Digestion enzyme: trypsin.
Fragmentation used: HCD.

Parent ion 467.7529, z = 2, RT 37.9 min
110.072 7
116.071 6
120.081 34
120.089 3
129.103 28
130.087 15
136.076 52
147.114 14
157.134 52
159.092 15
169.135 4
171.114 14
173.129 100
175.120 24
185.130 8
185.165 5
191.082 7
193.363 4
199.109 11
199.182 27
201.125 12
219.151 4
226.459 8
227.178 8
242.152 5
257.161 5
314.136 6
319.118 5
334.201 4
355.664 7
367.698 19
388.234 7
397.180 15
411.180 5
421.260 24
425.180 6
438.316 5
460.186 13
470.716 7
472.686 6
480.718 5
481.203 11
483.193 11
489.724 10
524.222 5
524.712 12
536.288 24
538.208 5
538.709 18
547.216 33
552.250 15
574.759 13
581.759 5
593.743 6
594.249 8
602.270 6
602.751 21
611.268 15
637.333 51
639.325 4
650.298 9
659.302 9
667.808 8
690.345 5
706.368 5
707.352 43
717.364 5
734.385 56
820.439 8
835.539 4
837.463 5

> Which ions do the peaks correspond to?
imm F 120.081, a2 173.129, y1 175.120, b2 201.125, y2-NH3 257.161, int PTD 314.136, y6++ 367.698, y3 421.260, y4 536.288, y5 637.333, y6-NH3 717.364, y6 734.385

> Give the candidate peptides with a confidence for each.
1. SLPTDFVR (confidence 98%)

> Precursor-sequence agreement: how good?
We calculate m/z 467.7533, so the error is -0.8 ppm.

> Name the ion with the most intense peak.
m/z 173.129 is a2: the first 2 residues (SL), charge 1+, minus CO.

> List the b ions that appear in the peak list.
b2.